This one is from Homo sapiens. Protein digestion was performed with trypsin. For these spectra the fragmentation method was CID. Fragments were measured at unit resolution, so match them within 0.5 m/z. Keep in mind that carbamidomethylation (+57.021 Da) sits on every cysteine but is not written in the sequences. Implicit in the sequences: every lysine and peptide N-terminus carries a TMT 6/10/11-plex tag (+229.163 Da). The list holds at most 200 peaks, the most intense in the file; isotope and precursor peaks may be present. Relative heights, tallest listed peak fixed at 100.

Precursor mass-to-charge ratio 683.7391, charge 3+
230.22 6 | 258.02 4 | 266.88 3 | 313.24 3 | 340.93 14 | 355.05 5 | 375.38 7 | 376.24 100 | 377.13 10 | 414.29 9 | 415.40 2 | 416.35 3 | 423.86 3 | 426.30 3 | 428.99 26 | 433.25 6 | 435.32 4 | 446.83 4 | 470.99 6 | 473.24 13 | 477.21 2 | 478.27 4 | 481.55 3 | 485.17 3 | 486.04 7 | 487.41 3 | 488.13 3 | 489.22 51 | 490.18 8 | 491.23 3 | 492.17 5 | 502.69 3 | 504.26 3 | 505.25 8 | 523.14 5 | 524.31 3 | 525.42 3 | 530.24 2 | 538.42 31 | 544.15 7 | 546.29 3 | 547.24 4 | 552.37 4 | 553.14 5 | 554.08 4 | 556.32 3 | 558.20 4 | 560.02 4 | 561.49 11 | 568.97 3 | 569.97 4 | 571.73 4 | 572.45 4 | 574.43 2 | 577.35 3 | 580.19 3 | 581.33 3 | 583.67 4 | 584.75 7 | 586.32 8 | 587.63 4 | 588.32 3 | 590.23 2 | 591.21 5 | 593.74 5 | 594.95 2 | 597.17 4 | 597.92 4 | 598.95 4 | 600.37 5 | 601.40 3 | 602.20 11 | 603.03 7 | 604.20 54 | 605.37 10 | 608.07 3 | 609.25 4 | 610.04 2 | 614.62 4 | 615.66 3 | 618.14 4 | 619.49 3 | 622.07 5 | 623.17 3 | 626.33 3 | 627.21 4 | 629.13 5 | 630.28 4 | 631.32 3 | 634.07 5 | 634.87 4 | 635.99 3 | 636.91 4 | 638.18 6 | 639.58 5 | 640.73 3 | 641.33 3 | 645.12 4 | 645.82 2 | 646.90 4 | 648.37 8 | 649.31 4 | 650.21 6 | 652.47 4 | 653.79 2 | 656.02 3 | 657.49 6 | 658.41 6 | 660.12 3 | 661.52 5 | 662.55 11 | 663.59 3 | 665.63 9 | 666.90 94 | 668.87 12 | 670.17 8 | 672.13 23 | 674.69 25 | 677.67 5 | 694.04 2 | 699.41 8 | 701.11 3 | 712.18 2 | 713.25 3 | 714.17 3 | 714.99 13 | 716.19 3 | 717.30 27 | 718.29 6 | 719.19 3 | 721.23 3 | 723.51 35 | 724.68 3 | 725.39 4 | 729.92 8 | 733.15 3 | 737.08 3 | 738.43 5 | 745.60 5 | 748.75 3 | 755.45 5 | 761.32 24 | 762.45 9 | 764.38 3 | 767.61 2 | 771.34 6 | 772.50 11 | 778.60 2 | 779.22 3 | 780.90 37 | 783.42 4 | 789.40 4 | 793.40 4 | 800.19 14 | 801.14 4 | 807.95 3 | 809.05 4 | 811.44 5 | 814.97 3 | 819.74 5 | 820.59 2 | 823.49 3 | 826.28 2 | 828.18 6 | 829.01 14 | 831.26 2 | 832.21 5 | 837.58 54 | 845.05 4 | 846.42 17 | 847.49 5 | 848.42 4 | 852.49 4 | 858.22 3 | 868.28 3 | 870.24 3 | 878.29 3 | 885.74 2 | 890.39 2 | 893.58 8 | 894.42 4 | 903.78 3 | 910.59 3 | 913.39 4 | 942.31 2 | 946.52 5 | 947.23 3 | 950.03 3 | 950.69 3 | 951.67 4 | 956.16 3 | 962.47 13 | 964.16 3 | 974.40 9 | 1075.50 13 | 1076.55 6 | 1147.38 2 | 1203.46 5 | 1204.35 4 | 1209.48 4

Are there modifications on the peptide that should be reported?
Negative.

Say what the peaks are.
376.24 [y1 +K], 489.22 [y2 +L], 604.20 [y3 +D], 717.30 [y4 +L], 846.42 [y5 +E], 974.40 [y6 +Q], 414.29 [b2 +AI], 761.32 [b5 +FSL], 962.47 [b7 +SN], 1075.50 [b8 +L], 538.42 [b8^2], 602.20 [b9^2 +Q], 666.90 [b10^2 +E], 723.51 [b11^2 +L], 780.90 [b12^2 +D], 837.58 [b13^2 +L], 377.13 [y1 isotope], 415.40 [b2 isotope], 490.18 [y2 isotope], 605.37 [y3 isotope], 718.29 [y4 isotope], 762.45 [b5 isotope], 847.49 [y5 isotope], 1076.55 [b8 isotope]

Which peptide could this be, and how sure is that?
AIFSLSNLQELDLK [99%]

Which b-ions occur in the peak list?
b2, b5, b7, b8, b9, b10, b11, b12 and b13.

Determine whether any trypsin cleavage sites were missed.
None were missed.

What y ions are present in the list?
y1, y2, y3, y4, y5 and y6.